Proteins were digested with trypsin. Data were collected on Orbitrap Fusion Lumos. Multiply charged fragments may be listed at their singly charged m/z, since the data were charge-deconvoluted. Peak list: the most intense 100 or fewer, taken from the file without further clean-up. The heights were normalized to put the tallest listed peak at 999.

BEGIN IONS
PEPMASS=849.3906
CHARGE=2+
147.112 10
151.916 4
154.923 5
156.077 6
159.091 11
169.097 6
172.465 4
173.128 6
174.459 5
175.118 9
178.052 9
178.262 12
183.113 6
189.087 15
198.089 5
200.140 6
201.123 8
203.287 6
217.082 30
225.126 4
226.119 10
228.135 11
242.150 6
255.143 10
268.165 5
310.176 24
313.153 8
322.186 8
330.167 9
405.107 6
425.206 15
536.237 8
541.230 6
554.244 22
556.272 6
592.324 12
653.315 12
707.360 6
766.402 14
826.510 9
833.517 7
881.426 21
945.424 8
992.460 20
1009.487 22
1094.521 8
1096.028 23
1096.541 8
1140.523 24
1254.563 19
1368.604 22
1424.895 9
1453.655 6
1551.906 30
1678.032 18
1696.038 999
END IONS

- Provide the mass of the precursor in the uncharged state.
  1696.767 Da [(m/z − 1.00728) × 2].

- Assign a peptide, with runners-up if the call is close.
  SELNNMQDLVEDYK, very strong

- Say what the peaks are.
  b2 = 217.082 | y9 = 1140.523 | y2 = 310.176 | y8 = 1009.487 | y4 = 554.244 | y11 = 1368.604 | y7 = 881.426 | y8-NH3 = 992.460 | y10 = 1254.563 | y3 = 425.206 | a2 = 189.087 | y6 = 766.402 | y5 = 653.315 | y1 = 147.112 | b3 = 330.167 | y4-H2O = 536.237 | b5-NH3 = 541.230